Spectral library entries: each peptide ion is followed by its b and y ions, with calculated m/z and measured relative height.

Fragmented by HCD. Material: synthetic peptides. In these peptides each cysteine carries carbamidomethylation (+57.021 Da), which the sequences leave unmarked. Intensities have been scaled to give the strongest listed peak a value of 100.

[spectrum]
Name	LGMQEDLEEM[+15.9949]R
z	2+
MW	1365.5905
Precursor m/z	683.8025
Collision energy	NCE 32
(171.1128 29.30) b(2)
(175.1190 26.27) y(1)
(302.1533 17.18) b(3)
(322.1544 33.33) y(2)
(347.1654 2.02) y(5)++
(404.6789 2.02) y(6)++
(430.2119 13.13) b(4)
(451.1969 47.49) y(3)
(469.2002 8.08) y(7)++
(533.2295 10.10) y(8)++
(559.2545 6.06) b(5)
(580.2396 66.65) y(4)
(598.7498 6.06) y(9)++
(674.2814 7.07) b(6)
(693.3236 55.57) y(5)
(787.3655 4.04) b(7)
(808.3505 73.73) y(6)
(916.4081 2.02) b(8)
(937.3931 100.00) y(7)
(1065.4517 40.41) y(8)
(1196.4922 5.05) y(9)
(1253.5137 21.22) y(10)

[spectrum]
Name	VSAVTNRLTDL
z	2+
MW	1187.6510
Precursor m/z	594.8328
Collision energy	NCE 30
(132.1019 9.00) y(1)
(187.1077 33.01) b(2)
(247.1288 21.00) y(2)
(258.1448 27.00) b(3)
(348.1765 5.00) y(3)
(357.2133 9.00) b(4)
(364.7061 2.00) b(7)++
(416.7298 2.00) y(7)++
(458.2609 2.00) b(5)
(461.2606 1.00) y(4)
(466.2640 3.00) y(8)++
(471.7720 2.00) b(9)++
(529.2855 3.00) b(10)++
(545.2986 2.00) y(10)++
(617.3617 11.00) y(5)
(728.4050 6.00) b(7)
(731.4046 22.00) y(6)
(832.4523 100.00) y(7)
(841.4890 9.00) b(8)
(931.5208 37.01) y(8)
(942.5367 11.00) b(9)
(1002.5579 50.00) y(9)
(1057.5636 6.00) b(10)
(1089.5898 33.01) y(10)

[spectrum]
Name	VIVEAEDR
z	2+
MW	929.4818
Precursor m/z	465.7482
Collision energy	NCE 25
(175.1190 3.00) y(1)
(213.1598 36.01) b(2)
(290.1459 2.00) y(2)
(312.2282 4.00) b(3)
(359.6719 9.00) y(6)++
(416.2140 2.00) y(7)++
(419.1885 3.00) y(3)
(490.2256 15.00) y(4)
(619.2682 28.00) y(5)
(718.3366 100.00) y(6)
(831.4207 6.00) y(7)

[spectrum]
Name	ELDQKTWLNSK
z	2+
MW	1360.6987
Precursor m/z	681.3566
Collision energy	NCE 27
(147.1128 23.80) y(1)
(234.1448 57.13) y(2)
(243.1339 23.80) b(2)
(348.1878 61.91) y(3)
(358.1609 14.28) b(3)
(461.2718 42.85) y(4)
(486.2195 9.52) b(4)
(502.7798 47.61) y(8)++
(560.2933 85.69) y(9)++
(614.3144 9.52) b(5)
(616.8353 47.61) y(10)++
(647.3511 52.39) y(5)
(715.3621 14.28) b(6)
(748.3988 100.00) y(6)
(876.4938 47.61) y(7)
(901.4414 9.52) b(7)
(1004.5524 23.80) y(8)
(1014.5255 14.28) b(8)
(1119.5793 42.85) y(9)
(1128.5684 4.76) b(9)
(1215.6005 4.76) b(10)

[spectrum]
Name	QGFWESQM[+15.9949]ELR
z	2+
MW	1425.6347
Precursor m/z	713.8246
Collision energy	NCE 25
(175.1190 18.01) y(1)
(186.0873 15.00) b(2)
(288.2030 17.00) y(2)
(333.1557 46.00) b(3)
(417.2456 7.00) y(3)
(519.2350 3.00) b(4)
(547.7504 18.01) y(8)++
(564.2810 14.00) y(4)
(621.2846 17.00) y(9)++
(648.2776 10.00) b(5)
(692.3396 21.00) y(5)
(779.3716 100.00) y(6)
(908.4142 75.00) y(7)
(1094.4935 62.99) y(8)
(1241.5619 15.00) y(9)
(1252.5303 2.00) b(10)
(1298.5834 9.00) y(10)